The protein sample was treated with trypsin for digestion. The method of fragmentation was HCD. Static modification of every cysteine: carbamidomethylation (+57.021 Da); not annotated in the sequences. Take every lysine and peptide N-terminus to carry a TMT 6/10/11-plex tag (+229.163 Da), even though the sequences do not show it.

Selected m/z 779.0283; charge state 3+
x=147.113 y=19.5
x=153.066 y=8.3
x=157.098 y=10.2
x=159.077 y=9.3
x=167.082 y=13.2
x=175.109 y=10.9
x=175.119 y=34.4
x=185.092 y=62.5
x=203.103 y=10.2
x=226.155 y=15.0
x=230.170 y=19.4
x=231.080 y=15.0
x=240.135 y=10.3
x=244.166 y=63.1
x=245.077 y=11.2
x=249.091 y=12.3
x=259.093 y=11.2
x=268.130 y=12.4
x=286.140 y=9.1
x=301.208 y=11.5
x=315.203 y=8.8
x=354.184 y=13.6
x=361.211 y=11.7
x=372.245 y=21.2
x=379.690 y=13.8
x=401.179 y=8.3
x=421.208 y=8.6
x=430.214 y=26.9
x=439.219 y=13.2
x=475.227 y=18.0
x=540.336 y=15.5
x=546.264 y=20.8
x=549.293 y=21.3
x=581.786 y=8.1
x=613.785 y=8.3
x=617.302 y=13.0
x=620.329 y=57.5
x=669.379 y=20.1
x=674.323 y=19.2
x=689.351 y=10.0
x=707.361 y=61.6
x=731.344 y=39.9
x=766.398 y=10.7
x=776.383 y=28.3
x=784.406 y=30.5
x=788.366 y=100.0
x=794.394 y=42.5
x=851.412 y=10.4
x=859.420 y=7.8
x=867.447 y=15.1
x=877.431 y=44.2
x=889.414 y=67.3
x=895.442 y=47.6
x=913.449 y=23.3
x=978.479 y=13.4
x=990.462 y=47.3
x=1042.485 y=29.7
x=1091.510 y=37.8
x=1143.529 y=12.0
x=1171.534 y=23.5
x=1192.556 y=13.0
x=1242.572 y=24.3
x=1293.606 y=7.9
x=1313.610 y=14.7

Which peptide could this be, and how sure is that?
MSTASSTM(ox)TTTTTGGGAAGNER
Estimated probability: 99%

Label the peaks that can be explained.
- y1+, 175.119
- y4+, 475.227
- y5+, 546.264
- y6+, 617.302
- y7+, 674.323
- y8+, 731.344
- y9+, 788.366
- y10+, 889.414
- y11+, 990.462
- y12+, 1091.510
- y13+, 1192.556
- y14+, 1293.606
- b1+, 361.211
- b3+, 549.293
- b4+, 620.329
- b5+, 707.361
- b6+, 794.394
- b7+, 895.442
- b8+, 1042.485
- b9+, 1143.529
- y3-NH3+, 401.179
- b5-H2O+, 689.351
- b6-H2O+, 776.383
- b7-H2O+, 877.431
- b8-CH4SO+, 978.479
- a6+, 766.398
- a7+, 867.447
- int. AS, 159.077
- int. TT-CO, 175.109
- int. TT-H2O, 185.092
- int. TT, 203.103
- int. TM(ox)-H2O, 231.080
- int. TM(ox), 249.091
- tag ion, 230.170

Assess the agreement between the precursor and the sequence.
Computed m/z 779.0283, giving 0.0 ppm error.

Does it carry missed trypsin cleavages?
No missed cleavages.

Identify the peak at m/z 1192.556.
m/z 1192.556: y13+, the last 13 residues (TTTTGGGAAGNER), charge 1+.

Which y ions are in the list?
y1, y4, y5, y6, y7, y8, y9, y10, y11, y12, y13 and y14.